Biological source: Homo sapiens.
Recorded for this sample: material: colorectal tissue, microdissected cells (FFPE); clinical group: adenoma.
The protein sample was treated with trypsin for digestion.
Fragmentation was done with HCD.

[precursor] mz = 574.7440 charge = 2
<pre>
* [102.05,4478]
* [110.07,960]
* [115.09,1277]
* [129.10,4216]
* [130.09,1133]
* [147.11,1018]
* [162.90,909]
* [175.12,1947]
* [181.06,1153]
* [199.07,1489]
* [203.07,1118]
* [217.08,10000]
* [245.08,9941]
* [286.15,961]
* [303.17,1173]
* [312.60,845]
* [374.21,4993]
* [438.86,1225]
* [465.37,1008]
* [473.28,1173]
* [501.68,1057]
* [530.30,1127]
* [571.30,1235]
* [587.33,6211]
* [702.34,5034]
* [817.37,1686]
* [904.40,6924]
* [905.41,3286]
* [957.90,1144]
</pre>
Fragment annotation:
175.12 y1 +R
303.17 y2 +Q
374.21 y3 +A
473.28 y4 +V
530.30 y5 +G
587.33 y6 +G
702.34 y7 +D
817.37 y8 +D
904.40 y9 +S
245.08 b2 +DE
286.15 y2-NH3
217.08 a2
203.07 SD internal
102.05 Imm-E
Best match: DESDDGGVAQR
Posterior probability: 99%
Runners-up: n/a
Formula: C43H69N15O22
Theoretical neutral mass: 1147.4742 Da
Cleavages seen: 9 of 10
Protein: Centrosomal protein of 170 kDa protein B (CEP170B, Q9Y4F5)
Neutral mass: 1147.473 Da